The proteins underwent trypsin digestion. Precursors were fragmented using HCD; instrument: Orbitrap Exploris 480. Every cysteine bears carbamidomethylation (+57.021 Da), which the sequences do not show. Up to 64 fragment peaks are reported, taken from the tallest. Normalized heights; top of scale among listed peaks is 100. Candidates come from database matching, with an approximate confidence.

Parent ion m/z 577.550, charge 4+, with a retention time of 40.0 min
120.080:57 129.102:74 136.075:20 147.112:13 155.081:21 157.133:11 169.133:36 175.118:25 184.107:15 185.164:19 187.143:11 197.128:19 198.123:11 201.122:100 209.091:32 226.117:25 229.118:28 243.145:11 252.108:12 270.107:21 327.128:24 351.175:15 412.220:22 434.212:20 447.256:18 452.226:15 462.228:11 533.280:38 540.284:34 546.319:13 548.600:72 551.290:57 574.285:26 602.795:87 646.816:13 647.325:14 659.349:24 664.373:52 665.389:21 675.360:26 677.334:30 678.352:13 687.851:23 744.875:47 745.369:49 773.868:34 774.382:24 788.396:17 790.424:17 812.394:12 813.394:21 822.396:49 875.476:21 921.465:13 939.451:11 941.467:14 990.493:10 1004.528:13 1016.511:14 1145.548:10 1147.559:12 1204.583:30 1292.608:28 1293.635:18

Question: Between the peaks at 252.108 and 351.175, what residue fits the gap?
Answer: Spacing 99.067 -> valine (V), residue mass 99.068.

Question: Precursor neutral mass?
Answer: That works out to 2306.171 Da: (m/z − 1.00728) × 4.

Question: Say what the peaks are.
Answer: [(201.122, "internal VT"), (602.795, "y(10)²⁺"), (548.600, "y(15)³⁺"), (551.290, "b(5)"), (664.373, "b(6)"), (822.396, "y(15)²⁺"), (533.280, "b(5)-H2O"), (773.868, "y(14)²⁺"), (540.284, "y(4)"), (1204.583, "y(10)"), (229.118, "internal VE"), (574.285, "y(9)²⁺"), (175.118, "y(1)"), (327.128, "internal PGDG"), (687.851, "y(12)²⁺"), (813.394, "y(15)-H2O²⁺"), (270.107, "internal PGD"), (155.081, "internal PG"), (434.212, "b(4)-H2O"), (790.424, "y(6)"), (452.226, "b(4)"), (351.175, "b(3)"), (921.465, "y(7)"), (252.108, "b(2)"), (1147.559, "y(9)"), (990.493, "b(10)")]

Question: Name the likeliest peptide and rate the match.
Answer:
  HNVTVLPGDGIGPEMLHHVER 0.90